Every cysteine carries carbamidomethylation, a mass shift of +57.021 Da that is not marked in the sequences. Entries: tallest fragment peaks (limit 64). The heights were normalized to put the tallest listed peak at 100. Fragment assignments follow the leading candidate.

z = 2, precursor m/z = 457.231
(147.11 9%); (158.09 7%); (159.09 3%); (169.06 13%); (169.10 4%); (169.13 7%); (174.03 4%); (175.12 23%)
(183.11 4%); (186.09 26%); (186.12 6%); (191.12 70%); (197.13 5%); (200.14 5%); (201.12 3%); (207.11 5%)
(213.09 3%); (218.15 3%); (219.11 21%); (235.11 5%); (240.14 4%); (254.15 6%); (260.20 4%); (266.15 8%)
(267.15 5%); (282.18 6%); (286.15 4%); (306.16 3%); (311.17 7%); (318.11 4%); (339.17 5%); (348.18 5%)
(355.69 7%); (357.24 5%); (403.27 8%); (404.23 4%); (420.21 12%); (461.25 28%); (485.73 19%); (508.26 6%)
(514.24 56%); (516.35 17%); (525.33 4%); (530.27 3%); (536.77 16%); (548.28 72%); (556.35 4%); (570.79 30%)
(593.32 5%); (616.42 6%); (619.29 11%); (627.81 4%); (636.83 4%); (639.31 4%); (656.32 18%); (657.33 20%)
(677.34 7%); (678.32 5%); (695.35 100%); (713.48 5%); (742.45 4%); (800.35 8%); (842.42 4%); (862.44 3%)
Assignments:
m/z 175.12: y1+ +R
m/z 404.23: y3+ +TQ
m/z 461.25: y4+ +G
m/z 548.28: y5+ +S
m/z 695.35: y6+ +F
m/z 348.18: y6++
m/z 842.42: y7+ +F
m/z 219.11: b2+ +AF
m/z 158.09: y1-NH3+
m/z 286.15: y2-NH3+
m/z 530.27: y5-H2O+
m/z 677.34: y6-H2O+
m/z 678.32: y6-NH3+
m/z 191.12: a2+
m/z 207.11: internal FS-CO
m/z 235.11: internal FS
Top hit: AFFSGTQR, 99%
Chemical formula: C41H60N12O12 | Backbone bonds with an ion: 6 of 7 | Taxon: Chlamydomonas reinhardtii | Neutral mass: 912.447 Da | Order not shown by the fragments: T6-Q7

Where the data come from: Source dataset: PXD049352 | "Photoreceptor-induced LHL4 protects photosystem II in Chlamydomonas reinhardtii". Organism of origin: Chlamydomonas reinhardtii. The proteins had been digested by trypsin. Spectra from Orbitrap Exploris 480.